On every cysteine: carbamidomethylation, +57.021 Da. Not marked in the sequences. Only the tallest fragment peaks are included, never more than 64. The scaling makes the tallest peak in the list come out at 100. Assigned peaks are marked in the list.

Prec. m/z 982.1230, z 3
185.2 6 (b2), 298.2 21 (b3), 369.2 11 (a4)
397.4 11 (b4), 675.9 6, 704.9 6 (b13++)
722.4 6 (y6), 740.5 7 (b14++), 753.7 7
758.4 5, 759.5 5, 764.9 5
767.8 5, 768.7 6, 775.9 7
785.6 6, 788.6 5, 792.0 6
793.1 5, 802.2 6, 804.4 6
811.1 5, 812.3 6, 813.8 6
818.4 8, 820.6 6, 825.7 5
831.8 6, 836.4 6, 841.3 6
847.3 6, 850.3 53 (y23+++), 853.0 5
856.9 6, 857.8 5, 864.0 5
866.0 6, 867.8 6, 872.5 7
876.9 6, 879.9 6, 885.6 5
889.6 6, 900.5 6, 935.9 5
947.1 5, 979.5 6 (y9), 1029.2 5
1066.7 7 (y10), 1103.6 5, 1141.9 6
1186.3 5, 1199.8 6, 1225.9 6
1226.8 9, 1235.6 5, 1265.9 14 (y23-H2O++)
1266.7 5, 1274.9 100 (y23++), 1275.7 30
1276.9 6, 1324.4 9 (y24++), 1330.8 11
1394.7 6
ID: SPLVPPAFFEDAHADFHSAEGFEAAER [highly likely, 90%]
Modifications: none
Formula: C134H186N34O42
Monoisotopic mass: 2943.3464 Da
Precursor mass error: +0.3 ppm
Matched intensity: 44%
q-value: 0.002
Protein match: NLI interacting factor family phosphatase (TGME49_202550, S8F348)
Residues: 204-230

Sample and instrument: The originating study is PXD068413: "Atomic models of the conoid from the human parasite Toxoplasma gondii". Source species: Toxoplasma gondii. Isolated conoid preparation run on 12% Bis-Tris SDS-PAGE, lanes cut into three sections and pooled, in-gel trypsin digestion; 2 h gradient on C18 CSH nanocolumn, Orbitrap Eclipse OT-IT-HCD. The digestion used trypsin. The spectra were recorded on Orbitrap Eclipse. Fragment tolerance: 0.5 m/z.